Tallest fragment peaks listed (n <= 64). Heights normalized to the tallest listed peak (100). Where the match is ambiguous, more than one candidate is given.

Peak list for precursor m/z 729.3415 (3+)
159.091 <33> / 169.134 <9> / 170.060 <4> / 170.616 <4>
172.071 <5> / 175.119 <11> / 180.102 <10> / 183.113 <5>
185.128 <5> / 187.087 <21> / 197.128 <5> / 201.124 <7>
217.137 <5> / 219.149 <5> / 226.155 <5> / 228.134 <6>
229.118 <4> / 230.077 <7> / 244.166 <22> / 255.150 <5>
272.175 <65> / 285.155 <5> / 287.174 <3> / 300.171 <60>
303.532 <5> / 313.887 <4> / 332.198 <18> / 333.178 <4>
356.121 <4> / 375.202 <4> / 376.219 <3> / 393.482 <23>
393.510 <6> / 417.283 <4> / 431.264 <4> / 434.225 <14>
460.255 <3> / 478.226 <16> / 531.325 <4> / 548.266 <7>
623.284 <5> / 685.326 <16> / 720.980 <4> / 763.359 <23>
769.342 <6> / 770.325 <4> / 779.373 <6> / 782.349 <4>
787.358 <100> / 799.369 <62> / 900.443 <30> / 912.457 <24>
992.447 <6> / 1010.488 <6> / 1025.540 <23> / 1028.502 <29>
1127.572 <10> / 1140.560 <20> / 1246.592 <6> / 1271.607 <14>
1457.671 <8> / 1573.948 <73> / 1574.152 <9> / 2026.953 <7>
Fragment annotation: 333.178 y3, 434.225 y4, 548.266 y5, 685.326 y6, 799.369 y7, 912.457 y8, 1025.540 y9, 1140.560 y10, 1271.607 y11, 1457.671 y13, 300.171 b2, 782.349 y7-17, 272.175 a2, 159.091 W immonium
Peptide: LWIDNSGEMDIINHNTGEK (0.99)
Modified residues: none
Precursor error: -3.8 ppm
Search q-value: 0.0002
Order not shown by the fragments: L1-W2, I3-S6, G7-E8, G17-K19

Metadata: The sample is from Schistosoma mansoni. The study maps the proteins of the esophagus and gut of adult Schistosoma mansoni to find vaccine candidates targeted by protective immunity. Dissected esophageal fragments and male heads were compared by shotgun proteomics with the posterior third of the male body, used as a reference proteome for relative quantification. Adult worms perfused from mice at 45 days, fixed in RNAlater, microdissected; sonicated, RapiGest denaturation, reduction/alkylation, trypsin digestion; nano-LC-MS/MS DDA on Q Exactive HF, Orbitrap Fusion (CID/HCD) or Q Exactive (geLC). The sample: material: esophageal fragment; time: adult, 45 days after mouse infection. Enzymatic digestion was performed using trypsin.